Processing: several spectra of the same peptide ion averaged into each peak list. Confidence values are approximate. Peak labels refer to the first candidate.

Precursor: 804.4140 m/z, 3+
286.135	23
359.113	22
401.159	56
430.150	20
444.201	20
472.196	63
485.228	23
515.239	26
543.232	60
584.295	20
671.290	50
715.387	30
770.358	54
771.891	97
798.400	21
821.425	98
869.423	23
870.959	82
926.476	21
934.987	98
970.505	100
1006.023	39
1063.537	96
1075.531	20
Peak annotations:
- y6, 715.387
- y9, 1075.531
- y13²⁺, 771.891
- y14²⁺, 821.425
- y15²⁺, 870.959
- y16²⁺, 934.987
- y17²⁺, 970.505
- y18²⁺, 1006.023
- y19²⁺, 1063.537
- b3, 286.135
- b4, 401.159
- b5, 472.196
- b6, 543.232
- b7, 671.290
- b8, 770.358
- b9, 869.423
- y16-NH3²⁺, 926.476
- a5, 444.201
- a6, 515.239
- precursor-H2O³⁺, 798.400
Candidates, best first:
#1 DGIDAAQVVPAWLSC[+57.0215]LPIKDDK - probable
Calculated mass: 2410.2202 Da; Share of listed intensity explained: 93%; Bonds covered: 9 of 21; Order not shown by the fragments: D1-I3, P10-L13, S14-L16, P17-K22

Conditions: Derived from Zea mays. The spectra were recorded with CID fragmentation.